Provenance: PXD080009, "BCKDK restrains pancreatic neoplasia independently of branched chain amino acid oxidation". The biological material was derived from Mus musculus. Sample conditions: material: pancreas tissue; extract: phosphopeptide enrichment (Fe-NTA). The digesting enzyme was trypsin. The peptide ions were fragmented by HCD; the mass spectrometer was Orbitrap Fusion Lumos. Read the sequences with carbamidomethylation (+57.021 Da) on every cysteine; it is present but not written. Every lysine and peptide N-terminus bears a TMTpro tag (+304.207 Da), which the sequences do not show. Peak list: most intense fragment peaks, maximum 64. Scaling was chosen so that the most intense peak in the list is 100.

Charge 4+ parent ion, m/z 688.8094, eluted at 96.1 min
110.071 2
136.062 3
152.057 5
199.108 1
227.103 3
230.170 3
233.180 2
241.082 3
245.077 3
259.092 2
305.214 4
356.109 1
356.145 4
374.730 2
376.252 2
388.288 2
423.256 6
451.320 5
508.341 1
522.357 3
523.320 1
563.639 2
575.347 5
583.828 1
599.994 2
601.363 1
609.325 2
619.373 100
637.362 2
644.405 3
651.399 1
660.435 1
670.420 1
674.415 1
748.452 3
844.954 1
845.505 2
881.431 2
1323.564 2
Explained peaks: 451.320 y1, 522.357 y2, 651.399 y3, 748.452 y4, 374.730 y4^2, 845.505 y5, 423.256 y5^2, 376.252 b1, 523.320 b2, 637.362 b3, 881.431 b5, 1323.564 b9-98, 305.214 cleaved tag
Best hit: AFNEDEDS[Phospho]EPEEMPPEAK
Reliability: 99%
PTMs: phosphorylation on S8
Formula: C102[13C]14H177N22[15N]4O46PS
Mass error: -1.3 ppm
Cleavages seen: 9 of 17
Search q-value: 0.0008
Source protein: PEST proteolytic signal-containing nuclear protein (Pcnp, Q6P8I4)
Residues: 112-129
Species: Mus musculus
Neutral mass: 2751.208 Da
Residues whose order the peaks leave open: E4-D5, E6-M13